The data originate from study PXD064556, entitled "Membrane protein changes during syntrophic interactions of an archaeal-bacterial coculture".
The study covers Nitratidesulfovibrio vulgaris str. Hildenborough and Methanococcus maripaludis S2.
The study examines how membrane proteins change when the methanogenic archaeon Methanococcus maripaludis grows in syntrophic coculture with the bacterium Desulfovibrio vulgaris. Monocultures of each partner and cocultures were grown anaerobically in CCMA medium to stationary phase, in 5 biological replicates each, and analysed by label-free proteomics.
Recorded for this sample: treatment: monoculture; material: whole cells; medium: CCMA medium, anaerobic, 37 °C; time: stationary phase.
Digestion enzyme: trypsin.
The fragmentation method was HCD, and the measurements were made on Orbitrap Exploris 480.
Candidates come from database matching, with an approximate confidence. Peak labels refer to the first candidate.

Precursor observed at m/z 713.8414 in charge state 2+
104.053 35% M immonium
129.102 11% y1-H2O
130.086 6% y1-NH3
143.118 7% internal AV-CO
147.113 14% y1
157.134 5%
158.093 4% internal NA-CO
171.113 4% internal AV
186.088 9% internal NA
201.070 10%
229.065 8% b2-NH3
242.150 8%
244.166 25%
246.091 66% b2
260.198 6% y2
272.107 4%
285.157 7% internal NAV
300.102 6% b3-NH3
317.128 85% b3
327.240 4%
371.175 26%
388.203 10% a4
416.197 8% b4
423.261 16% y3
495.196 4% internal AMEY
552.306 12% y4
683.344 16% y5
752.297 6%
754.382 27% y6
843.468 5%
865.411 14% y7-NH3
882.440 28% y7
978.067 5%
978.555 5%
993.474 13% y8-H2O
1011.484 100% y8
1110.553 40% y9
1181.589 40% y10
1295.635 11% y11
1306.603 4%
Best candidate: MNAVEQAMEYIK
Reliability: 99%
Molecular formula: C61H99N15O20S2
Calculated mass: 1425.6632 Da
Bonds covered: 11 of 11
Species: Methanococcus maripaludis
Observed mass: 1425.668 Da
Order taken from the database: none